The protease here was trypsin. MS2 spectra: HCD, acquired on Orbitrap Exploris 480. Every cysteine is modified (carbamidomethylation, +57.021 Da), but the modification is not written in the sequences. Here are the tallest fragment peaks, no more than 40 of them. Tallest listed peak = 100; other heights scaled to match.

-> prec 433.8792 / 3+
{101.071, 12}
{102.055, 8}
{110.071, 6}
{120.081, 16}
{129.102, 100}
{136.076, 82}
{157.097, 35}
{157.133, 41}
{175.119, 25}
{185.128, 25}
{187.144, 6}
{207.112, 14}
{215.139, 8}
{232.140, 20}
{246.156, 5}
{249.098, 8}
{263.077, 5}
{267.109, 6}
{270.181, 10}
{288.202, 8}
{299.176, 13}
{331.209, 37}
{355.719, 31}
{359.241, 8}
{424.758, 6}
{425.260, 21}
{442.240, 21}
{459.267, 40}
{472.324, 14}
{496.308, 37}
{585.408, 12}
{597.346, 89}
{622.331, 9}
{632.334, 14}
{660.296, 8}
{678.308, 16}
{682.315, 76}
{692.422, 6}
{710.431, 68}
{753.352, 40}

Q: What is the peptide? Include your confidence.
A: FKADESYQVGR (confidence 0.90)

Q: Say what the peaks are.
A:
m/z 175.12: y1
m/z 232.14: y2
m/z 331.21: y3
m/z 459.27: y4
m/z 622.33: y5
m/z 678.31: b6
m/z 442.24: y4-NH3
m/z 660.30: b6-H2O
m/z 101.07: imm. Q
m/z 102.06: imm. E
m/z 120.08: imm. F
m/z 136.08: imm. Y
Probably mixed in: GVLTAHLR, 2+, precursor 433.76. Ions: b2 157.10, b3 270.18, y2 288.20, y3 425.26, y5 597.35, y6 710.43